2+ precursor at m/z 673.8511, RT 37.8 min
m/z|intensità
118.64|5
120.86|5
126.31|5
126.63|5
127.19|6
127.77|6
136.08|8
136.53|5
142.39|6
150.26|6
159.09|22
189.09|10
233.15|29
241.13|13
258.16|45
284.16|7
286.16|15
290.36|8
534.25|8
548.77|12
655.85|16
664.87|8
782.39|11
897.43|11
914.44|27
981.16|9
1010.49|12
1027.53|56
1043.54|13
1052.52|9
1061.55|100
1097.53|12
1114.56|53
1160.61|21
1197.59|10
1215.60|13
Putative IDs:
- WVEDRLDLSTL	very high
Theoretical neutral mass: 1345.6878 Da
Mass error: -0.1 ppm
Share of listed intensity explained: 76%
Bond coverage: 6 of 10
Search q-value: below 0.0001
From protein: biotin carboxylase (accA1, A0A0D8FYI1)
Location: 440-450
Precursor neutral mass: 1345.688 Da
Cleavage: one end was not made by the enzyme
Residues whose order the peaks leave open: E3-D7
Fragment annotation:
ion	m/z
Imm-W	159.09
internal ST	189.09
y2	233.15
a2	258.16
b2	286.16
b9-H2O^2+	548.77
b6-NH3	782.39
b7	914.44
b8-NH3	1010.49
b8	1027.53
y9-H2O	1043.54
y9	1061.55
b9-NH3	1097.53
b9	1114.56
y10	1160.61
b10-H2O	1197.59
b10	1215.60

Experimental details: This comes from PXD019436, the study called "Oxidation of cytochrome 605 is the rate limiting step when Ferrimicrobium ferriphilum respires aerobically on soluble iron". The origin of the sample is Ferrimicrobium acidiphilum DSM 19497. Sample conditions: strain: DSM 19497; material: cells. Digestion: trypsin. How were the spectra acquired? On Orbitrap Fusion, using HCD.